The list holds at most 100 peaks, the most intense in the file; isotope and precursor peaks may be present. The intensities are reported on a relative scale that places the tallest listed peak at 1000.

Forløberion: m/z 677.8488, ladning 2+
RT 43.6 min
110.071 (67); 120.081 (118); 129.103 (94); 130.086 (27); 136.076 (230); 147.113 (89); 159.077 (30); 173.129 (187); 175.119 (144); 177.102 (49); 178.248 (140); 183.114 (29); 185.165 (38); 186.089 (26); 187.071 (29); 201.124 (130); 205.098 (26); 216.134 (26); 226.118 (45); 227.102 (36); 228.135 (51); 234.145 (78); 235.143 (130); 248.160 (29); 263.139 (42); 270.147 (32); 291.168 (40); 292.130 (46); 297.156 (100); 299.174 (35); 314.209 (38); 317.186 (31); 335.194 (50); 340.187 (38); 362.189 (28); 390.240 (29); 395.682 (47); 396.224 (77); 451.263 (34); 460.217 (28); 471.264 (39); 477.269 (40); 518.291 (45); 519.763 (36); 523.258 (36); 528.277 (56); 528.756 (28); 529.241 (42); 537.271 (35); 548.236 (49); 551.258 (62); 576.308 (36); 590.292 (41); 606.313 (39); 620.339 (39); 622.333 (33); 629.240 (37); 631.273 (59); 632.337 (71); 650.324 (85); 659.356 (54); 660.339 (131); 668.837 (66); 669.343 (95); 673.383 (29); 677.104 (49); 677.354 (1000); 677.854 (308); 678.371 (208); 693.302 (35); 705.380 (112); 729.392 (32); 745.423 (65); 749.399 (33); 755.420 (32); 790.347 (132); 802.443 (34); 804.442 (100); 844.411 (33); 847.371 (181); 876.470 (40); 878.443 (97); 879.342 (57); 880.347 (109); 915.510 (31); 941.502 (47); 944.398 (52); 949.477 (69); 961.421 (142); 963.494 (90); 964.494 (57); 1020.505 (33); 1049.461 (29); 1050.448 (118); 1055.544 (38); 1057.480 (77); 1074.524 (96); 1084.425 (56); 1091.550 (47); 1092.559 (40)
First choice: DALNHVVEAATSK, 99%
Elemental formula: C57H95N17O21; Error: -4.3 ppm; Share of listed intensity explained: 27%; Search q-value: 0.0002; Measured neutral mass: 1353.683 Da; Residues the ladder does not order: none
Peak assignments:
ion	m/z
y1	147.113
y2	234.145
y3	335.194
y5	477.269
y6	606.313
y7	705.380
y8	804.442
y9	941.502
y9²⁺	471.264
y10	1055.544
y10²⁺	528.277
y12²⁺	620.339
b2	187.071
b5	551.258
b6	650.324
b7	749.399
b8	878.443
b9	949.477
b10	1020.505
y1-H2O	129.103
y1-NH3	130.086
y2-H2O	216.134
y3-H2O	317.186
y10-NH3²⁺	519.763
y11-NH3²⁺	576.308
a2	159.077
a6	622.333
precursor-H2O²⁺	668.837
precursor-NH3²⁺	669.343
precursor²⁺	677.854
int(ALN)	299.174
Imm-H	110.071

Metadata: Organism(s): Moorella thermoacetica ATCC 39073. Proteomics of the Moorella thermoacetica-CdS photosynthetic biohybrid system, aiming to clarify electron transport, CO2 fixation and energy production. Conditions of this sample: strain: ATCC 39073. Protein cleavage by trypsin. Fragment spectra were generated by HCD and measured on Orbitrap Fusion Lumos.